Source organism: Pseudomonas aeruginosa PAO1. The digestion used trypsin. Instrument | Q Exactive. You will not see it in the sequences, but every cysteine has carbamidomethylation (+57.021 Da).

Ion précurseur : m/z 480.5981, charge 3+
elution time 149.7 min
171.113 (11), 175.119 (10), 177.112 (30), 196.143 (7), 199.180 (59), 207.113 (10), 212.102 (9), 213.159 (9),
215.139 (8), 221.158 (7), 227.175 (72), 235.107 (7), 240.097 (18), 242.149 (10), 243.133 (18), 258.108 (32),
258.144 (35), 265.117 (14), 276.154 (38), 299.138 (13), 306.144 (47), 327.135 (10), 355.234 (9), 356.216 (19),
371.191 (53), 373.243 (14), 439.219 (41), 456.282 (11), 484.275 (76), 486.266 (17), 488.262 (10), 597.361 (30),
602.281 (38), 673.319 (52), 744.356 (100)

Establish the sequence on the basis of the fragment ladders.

Converting the precursor at m/z 480.5981 (3+) to neutral mass gives 1438.772 Da.

Beginning at water plus a proton (19.018), read the y ions from the C-terminus:
y2 276.154: +257.136 = a mass that would fit A + W, or E + K, or R + T
y3 439.219: +163.065 = Y
y4 602.281: +163.062 = Y
y5 673.319: +71.038 = A
y6 744.356: +71.037 = A
Gap from the last y ion to MH+: 695.42 = an open gap

b series from the N-terminal end, starting value H+ (1.007):
b2 227.175: +226.168 = a mass that would fit L/I + L/I
b3 356.216: +129.041 = E
b4 484.275: +128.059 = Q
b5 597.361: +113.086 = L/I

Joining the ladders at b 597.361 and y 744.356: 99.07 = V

Combined: [226.168]EQLVAAYY[257.136]. These steps give only the mass of each gap. Read L as L or I.

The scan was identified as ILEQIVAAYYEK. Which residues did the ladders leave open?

- IL: calculated 226.168, observed 226.168
- EK: calculated 257.138, observed 257.136
Whole peptide: calculated 1438.771 Da, measured 1438.772.

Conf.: 99%
Ion assignments: 276.154 is y2 +EK; 439.219 is y3 +Y; 602.281 is y4 +Y; 673.319 is y5 +A; 744.356 is y6 +A; 227.175 is b2 +IL; 356.216 is b3 +E; 484.275 is b4 +Q; 597.361 is b5 +I; 258.144 is y2-H2O; 199.180 is a2; 456.282 is a4; 171.113 is internal VA; 207.113 is internal AY-CO; 213.159 is internal IV; 215.139 is internal LE-CO; 235.107 is internal AY; 240.097 is internal EQ-H2O; 242.149 is internal QI; 243.133 is internal LE; 258.108 is internal EQ; 299.138 is internal YY-CO; 306.144 is internal AAY; 327.135 is internal YY; 355.234 is internal IVAA; 371.191 is internal LEQ